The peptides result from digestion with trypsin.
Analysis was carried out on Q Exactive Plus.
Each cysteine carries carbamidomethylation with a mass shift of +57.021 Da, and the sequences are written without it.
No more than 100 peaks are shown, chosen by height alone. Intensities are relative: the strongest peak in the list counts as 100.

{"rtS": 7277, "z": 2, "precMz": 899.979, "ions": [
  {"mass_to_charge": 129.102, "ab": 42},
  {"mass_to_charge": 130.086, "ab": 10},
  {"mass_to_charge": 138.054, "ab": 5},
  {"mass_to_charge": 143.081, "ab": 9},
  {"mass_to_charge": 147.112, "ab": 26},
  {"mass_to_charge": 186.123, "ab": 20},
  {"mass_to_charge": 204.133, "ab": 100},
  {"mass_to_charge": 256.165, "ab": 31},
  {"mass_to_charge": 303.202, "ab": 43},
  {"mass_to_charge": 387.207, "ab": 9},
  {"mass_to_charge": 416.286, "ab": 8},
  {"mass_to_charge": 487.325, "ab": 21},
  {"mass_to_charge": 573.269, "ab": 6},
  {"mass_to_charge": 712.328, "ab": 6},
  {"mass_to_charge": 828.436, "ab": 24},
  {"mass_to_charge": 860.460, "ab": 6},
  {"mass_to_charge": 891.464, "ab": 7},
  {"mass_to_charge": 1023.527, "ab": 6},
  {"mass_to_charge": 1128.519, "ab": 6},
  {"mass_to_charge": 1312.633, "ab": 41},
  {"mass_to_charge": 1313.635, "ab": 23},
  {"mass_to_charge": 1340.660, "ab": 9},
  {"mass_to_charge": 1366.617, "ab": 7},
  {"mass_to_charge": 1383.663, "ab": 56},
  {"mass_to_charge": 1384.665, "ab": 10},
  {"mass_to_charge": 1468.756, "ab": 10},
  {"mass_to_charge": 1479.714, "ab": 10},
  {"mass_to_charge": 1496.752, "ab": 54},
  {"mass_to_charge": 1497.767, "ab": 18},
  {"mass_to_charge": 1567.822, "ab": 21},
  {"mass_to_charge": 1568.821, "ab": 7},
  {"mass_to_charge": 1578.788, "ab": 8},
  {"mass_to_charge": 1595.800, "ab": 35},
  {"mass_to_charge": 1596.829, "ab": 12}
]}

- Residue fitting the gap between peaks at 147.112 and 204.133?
  Subtraction gives 57.021, which matches the residue mass of glycine (G) (57.021).

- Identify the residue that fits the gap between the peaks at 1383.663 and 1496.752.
  The gap is 113.089, which matches leucine or isoleucine (L/I), residue mass 113.084.

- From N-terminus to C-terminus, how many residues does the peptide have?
  Its length is 17 residues.

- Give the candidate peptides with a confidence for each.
  - [+43.0058]-VLMEGVRPSNADALVGK 0.85
- something unlisted 0.15

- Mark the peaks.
  y(2) = 204.133, b(13) = 1383.663, b(14) = 1496.752, y(3) = 303.202, y(1)-H2O = 129.102, b(12) = 1312.633, b(15) = 1595.800, b(2) = 256.165, y(1) = 147.112, b(7) = 828.436, b(12) 13C = 1313.635, a(15) = 1567.822, y(5) = 487.325, y(2)-H2O = 186.123, b(14) 13C = 1497.767, b(14)-NH3 = 1479.714, b(13) 13C = 1384.665, y(1)-NH3 = 130.086, a(14) = 1468.756, b(3) = 387.207, b(1) = 143.081, y(4) = 416.286, b(15)-NH3 = 1578.788, prec-NH3²⁺ = 891.464, a(15) 13C = 1568.821, b(5) = 573.269

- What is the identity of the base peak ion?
  The m/z 204.133 peak is y(2), meaning the last 2 residues (GK), charge 1+.

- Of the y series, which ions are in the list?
  y1, y2, y3, y4 and y5.